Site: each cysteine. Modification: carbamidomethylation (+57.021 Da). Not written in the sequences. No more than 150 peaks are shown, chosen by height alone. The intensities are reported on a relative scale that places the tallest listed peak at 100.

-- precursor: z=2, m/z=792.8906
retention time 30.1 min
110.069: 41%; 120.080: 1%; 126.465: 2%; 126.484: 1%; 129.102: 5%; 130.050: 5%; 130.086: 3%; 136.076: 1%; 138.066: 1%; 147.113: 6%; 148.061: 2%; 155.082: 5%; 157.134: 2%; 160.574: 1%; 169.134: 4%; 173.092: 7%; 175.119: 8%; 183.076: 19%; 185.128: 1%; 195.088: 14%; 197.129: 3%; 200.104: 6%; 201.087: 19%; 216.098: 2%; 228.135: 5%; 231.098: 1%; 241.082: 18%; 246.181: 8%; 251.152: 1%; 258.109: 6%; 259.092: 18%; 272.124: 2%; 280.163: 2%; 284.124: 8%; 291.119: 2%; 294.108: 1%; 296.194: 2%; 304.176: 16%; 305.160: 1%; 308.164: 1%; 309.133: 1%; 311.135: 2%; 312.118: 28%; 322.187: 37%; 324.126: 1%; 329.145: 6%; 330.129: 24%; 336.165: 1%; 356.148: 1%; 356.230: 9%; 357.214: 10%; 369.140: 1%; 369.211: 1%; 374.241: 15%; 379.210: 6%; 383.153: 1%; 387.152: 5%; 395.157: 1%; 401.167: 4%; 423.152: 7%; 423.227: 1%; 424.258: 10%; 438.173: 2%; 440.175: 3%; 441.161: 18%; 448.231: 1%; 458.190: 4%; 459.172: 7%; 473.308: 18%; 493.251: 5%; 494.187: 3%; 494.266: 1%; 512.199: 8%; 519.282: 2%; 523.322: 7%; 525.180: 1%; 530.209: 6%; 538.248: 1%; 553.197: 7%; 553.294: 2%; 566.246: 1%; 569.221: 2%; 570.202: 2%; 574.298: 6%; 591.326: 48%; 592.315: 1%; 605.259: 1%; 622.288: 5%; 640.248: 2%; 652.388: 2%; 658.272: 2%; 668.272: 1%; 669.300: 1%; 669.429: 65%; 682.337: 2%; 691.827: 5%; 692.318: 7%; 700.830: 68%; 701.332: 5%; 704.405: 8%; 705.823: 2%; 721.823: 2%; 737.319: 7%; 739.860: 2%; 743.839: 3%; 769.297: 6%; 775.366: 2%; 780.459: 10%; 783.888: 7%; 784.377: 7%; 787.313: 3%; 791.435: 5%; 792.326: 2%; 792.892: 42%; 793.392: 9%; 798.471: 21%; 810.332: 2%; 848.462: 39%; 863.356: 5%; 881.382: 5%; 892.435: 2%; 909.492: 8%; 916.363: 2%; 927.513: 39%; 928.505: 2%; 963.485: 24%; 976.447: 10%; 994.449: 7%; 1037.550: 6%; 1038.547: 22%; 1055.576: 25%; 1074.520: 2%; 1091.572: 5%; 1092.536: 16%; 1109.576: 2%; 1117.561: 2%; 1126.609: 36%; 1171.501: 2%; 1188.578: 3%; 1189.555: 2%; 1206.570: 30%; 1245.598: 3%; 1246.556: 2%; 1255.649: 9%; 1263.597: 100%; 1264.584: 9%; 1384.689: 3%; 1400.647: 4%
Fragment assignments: y1 +R 175.119, y3 +TF 423.227, y4 +A 494.266, y5 +P 591.326, y6 +I 704.405, y8 +GS 848.462, y9 +D 963.485, y10 +E 1092.536, y11 +N 1206.570, y13 +HG 1400.647, y13++ 700.830, b2 +AL 185.128, b3 +H 322.187, b4 +G 379.210, b5 +N 493.251, b6 +E 622.288, b7 +D 737.319, b9 +GS 881.382, b10 +I 994.449, b13 +PAT 1263.597, y2-NH3 305.160, y5-NH3 574.298, y10-H2O 1074.520, y10-NH3++ 538.248, y11-H2O 1188.578, y11-NH3 1189.555, y13-H2O++ 691.827, y13-NH3++ 692.318, b3-H2O 304.176, b6-NH3 605.259, b9-H2O 863.356, b10-H2O 976.447, b13-H2O 1245.598, b13-NH3 1246.556, a2 157.134, prec-H2O++ 783.888, prec-NH3++ 784.377, prec++ 792.892, AT-H2O internal 155.082, AT internal 173.092, HG internal 195.088, LH internal 251.152, HGN internal 309.133, SIPA internal 369.211, HGNE internal 438.173, Imm-H 110.069, Imm-F 120.080, y13++ isotope 701.332, prec++ isotope 793.392
First choice: ALHGNEDGSIPATFR (high, 99%)
Monoisotopic mass: 1583.7692 Da; Error: -1.6 ppm; Cleavages seen: 12 of 14; Source protein: Methyltransferase type 11 domain-containing protein (SMACR_09494, A0A8S8ZFD4); Position in protein: 310-324; Species: Sordaria macrospora
Apparently also in the isolation window: EAEEAQEEPVVQVK (2+), giving y1 147.113, b2 201.087, y2 246.181, b3 330.129, y3 374.241, b4 459.172, y4 473.308, b5 530.209, y6 669.429, b7 787.313, y7 798.471, y8 927.513, y9 1055.576, y10 1126.609, y11 1255.649, y12 1384.689

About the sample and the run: Organism of origin: Sordaria macrospora. Sample details: strain: R19027 (wild type); genotype: wild type; genome: PRJNA391581; material: mycelium; time: 7 days; medium: BMM liquid medium; method: trypsin digestion, pH 8. Peptides were generated by digestion with trypsin.